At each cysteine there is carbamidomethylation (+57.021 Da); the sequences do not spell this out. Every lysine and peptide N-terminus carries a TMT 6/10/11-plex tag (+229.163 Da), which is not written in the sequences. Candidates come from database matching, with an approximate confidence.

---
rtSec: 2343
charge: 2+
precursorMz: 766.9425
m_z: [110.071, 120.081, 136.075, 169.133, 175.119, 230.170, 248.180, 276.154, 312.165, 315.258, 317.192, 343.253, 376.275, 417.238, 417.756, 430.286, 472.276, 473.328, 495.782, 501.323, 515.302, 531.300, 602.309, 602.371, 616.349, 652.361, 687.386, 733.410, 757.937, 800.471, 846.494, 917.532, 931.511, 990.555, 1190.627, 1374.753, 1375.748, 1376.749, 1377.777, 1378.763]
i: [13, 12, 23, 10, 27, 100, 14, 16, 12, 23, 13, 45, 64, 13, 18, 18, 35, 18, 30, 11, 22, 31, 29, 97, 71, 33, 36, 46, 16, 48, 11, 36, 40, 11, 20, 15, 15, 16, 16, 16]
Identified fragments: 230.170 -> whole tag, 315.258 -> a1, 343.253 -> b1, 376.275 -> y1, 430.286 -> b2, 473.328 -> a3, 501.323 -> b3, 602.371 -> y3, 616.349 -> b4, 687.386 -> b5, 733.410 -> y4, 757.937 -> prec-H2O++, 800.471 -> b6, 846.494 -> y5, 917.532 -> y6, 931.511 -> b7, 1190.627 -> y9
Ranking:
- LSADAIMPEK (confidence 0.99)
Formula: C62[13C]8H119N13[15N]2O20S | Calculated monoisotopic mass: 1531.8686 Da | Mass error: +1.2 ppm | Bond coverage: 8 of 9 | Protein match: Protein-glutamate methylesterase/protein-glutamine glutaminase (cheB, A0ABX6NEV8) | Location: 152-161 | Observed mass: 1531.870 Da | Order not shown by the fragments: P8-E9

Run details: In terms of species, the sample is from Oceanidesulfovibrio marinus. Experimental condition: run type: fraction series; strain: CS1; material: cells. Proteins were subjected to digestion with trypsin. The measurements used Q Exactive Plus as the mass spectrometer and HCD for fragmentation.